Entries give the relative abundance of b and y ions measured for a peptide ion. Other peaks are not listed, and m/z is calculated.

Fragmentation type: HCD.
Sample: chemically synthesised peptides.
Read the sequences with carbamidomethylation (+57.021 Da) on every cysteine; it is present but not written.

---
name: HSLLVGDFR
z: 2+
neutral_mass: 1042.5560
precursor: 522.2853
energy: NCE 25
peak_mz: [322.187, 722.383, 225.098, 819.472, 906.504, 706.388, 593.304, 451.266, 494.236, 338.182, 550.335, 175.119]
intensity: [100, 44, 39, 28, 27, 15, 13, 12, 11, 10, 10, 4]
ann: ["y2", "b7", "b2", "y7", "y8", "y6", "y5", "b4", "y4", "b3", "b5", "y1"]

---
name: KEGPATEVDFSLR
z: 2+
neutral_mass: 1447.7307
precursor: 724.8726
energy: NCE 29
peak_mz: [1191.600, 522.303, 1320.643, 966.489, 736.399, 865.441, 927.442, 1134.579, 175.119, 596.304, 637.330, 258.145, 315.166, 567.793, 1037.526, 375.235, 483.256, 660.825, 713.346, 584.304, 288.203, 812.415, 1074.510, 1161.542, 1274.626, 412.219, 483.748]
intensity: [100, 89, 56, 40, 37, 36, 33, 33, 27, 27, 26, 21, 19, 19, 14, 12, 10, 8, 8, 7, 5, 5, 3, 3, 3, 2, 1]
ann: ["y11", "y4", "y12", "y8", "y6", "y7", "b9", "y10", "y1", "y11^2", "y5", "b2", "b3", "y10^2", "y9", "y3", "b5", "y12^2", "b7", "b6", "y2", "b8", "b10", "b11", "b12", "b4", "y8^2"]

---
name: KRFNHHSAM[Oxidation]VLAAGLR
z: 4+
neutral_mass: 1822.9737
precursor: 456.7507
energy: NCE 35
peak_mz: [487.299, 563.272, 416.262, 489.754, 612.806, 345.224, 375.851, 175.119, 600.383, 326.839, 454.236, 410.720, 669.348, 683.374, 820.432, 288.203, 303.160, 699.451]
intensity: [100, 75, 37, 36, 23, 20, 20, 16, 11, 10, 9, 5, 4, 4, 3, 2, 2, 1]
ann: ["y5", "b9^2", "y4", "b8^2", "b10^2", "y3", "b9^3", "y1", "y6", "b8^3", "b7^2", "b6^2", "b11^2", "b5", "b6", "y2", "b7^3", "y7"]

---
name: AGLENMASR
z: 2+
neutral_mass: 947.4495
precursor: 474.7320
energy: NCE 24
peak_mz: [707.314, 578.271, 333.188, 410.703, 464.229, 242.150, 262.151, 371.193, 877.420, 820.398, 439.213, 175.119, 485.235, 129.066, 354.161, 616.276, 687.313]
intensity: [100, 98, 50, 34, 30, 28, 19, 14, 13, 12, 9, 6, 6, 5, 4, 4, 2]
ann: ["y6", "y5", "y3", "y7^2", "y4", "b3", "y2", "b4", "y8", "y7", "y8^2", "y1", "b5", "b2", "y6^2", "b6", "b7"]

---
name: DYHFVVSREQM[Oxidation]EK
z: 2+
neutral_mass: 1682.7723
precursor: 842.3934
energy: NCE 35
peak_mz: [416.156, 563.225, 1121.562, 1022.494, 662.293, 703.348, 1268.630, 923.425, 147.113, 784.880, 1004.495, 276.155, 423.191, 634.819, 631.302, 761.362, 769.341, 551.249, 704.819, 836.393, 1133.537, 1261.596]
intensity: [100, 32, 21, 17, 15, 15, 15, 11, 7, 7, 5, 4, 4, 4, 3, 3, 3, 2, 2, 2, 2, 2]
ann: ["b3", "b4", "y9", "y8", "b5", "y11^2", "y10", "y7", "y1", "y12^2", "b8", "y2", "y3", "y10^2", "b10^2", "b6", "b12^2", "y4", "b11^2", "y6", "b9", "b10"]

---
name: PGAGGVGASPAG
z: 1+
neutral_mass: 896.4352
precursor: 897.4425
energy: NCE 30
peak_mz: [654.321, 439.230, 567.289, 340.162, 244.129, 496.251, 283.140, 331.161, 226.119, 822.410, 558.288, 751.373, 615.310, 672.331, 155.081, 459.220, 743.368, 800.390]
intensity: [100, 74, 55, 33, 32, 16, 15, 15, 13, 13, 8, 5, 4, 4, 3, 3, 2, 2]
ann: ["b9", "b6", "b8", "b5", "y3", "b7", "b4", "y4", "b3", "b11", "y7", "b10", "y8", "y9", "b2", "y6", "y10", "y11"]

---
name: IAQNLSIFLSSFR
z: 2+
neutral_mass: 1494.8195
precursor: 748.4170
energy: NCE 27
peak_mz: [956.520, 756.404, 1183.647, 869.488, 496.251, 609.336, 427.230, 1069.604, 540.314, 313.187, 409.219, 185.128, 656.356, 1311.706, 627.346, 1382.743, 175.119, 322.187, 691.875, 887.499]
intensity: [100, 57, 36, 32, 29, 28, 23, 22, 18, 15, 12, 11, 11, 7, 4, 4, 3, 3, 3, 3]
ann: ["y8", "y6", "y10", "y7", "y4", "y5", "b4", "y9", "b5", "b3", "y3", "b2", "y11^2", "y11", "b6", "y12", "y1", "y2", "y12^2", "b8"]

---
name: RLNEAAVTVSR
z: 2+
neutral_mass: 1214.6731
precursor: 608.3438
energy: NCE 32
peak_mz: [175.119, 703.410, 754.421, 1059.579, 513.278, 855.468, 655.352, 1041.569, 954.537, 946.495, 428.238, 632.373, 262.151, 832.452, 584.315, 377.714, 462.267, 561.336, 270.192, 328.180, 361.219, 384.235, 521.288]
intensity: [100, 52, 43, 43, 39, 32, 30, 30, 28, 25, 23, 15, 14, 13, 12, 9, 9, 8, 7, 7, 7, 6, 3]
ann: ["y1", "y7", "b7", "y10", "b4", "b8", "b6", "b10", "b9", "y9", "b8^2", "y6", "y2", "y8", "b5", "b7^2", "y4", "y5", "b2", "b6^2", "y3", "b3", "b10^2"]